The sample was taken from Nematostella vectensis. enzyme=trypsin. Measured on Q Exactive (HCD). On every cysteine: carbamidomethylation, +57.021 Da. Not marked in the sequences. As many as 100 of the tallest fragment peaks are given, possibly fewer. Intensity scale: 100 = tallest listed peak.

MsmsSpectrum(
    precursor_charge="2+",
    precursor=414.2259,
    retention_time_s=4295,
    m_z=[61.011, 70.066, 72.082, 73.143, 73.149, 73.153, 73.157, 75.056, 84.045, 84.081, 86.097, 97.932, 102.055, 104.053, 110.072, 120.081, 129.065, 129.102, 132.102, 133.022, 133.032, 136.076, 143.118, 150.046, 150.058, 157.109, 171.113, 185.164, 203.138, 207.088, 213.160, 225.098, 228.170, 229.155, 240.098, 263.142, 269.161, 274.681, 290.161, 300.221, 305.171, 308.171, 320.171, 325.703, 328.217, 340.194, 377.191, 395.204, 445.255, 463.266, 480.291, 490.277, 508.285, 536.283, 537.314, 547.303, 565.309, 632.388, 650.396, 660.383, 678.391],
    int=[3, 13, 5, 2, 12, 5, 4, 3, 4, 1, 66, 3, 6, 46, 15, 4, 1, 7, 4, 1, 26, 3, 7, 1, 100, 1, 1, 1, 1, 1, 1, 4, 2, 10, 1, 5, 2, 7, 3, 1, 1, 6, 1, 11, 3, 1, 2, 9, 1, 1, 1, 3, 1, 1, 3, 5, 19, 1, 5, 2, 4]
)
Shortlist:
* GIHSIGLM, high
Monoisotopic mass: 826.4371 Da
Precursor error: +0.2 ppm
Intensity explained: 66%
Species: Nematostella vectensis
Precursor neutral mass: 826.437 Da
Explained peaks:
* 150.058 = y1
* 263.142 = y2
* 171.113 = b2
* 308.171 = b3
* 395.204 = b4
* 508.285 = b5
* 565.309 = b6
* 678.391 = b7
* 320.171 = y6-H2O++
* 290.161 = b3-H2O
* 377.191 = b4-H2O
* 490.277 = b5-H2O
* 547.303 = b6-H2O
* 660.383 = b7-H2O
* 143.118 = a2
* 480.291 = a5
* 537.314 = a6
* 650.396 = a7
* 207.088 = int. HS-H2O
* 225.098 = int. HS
* 86.097 = L/I immonium
* 104.053 = M immonium
* 110.072 = H immonium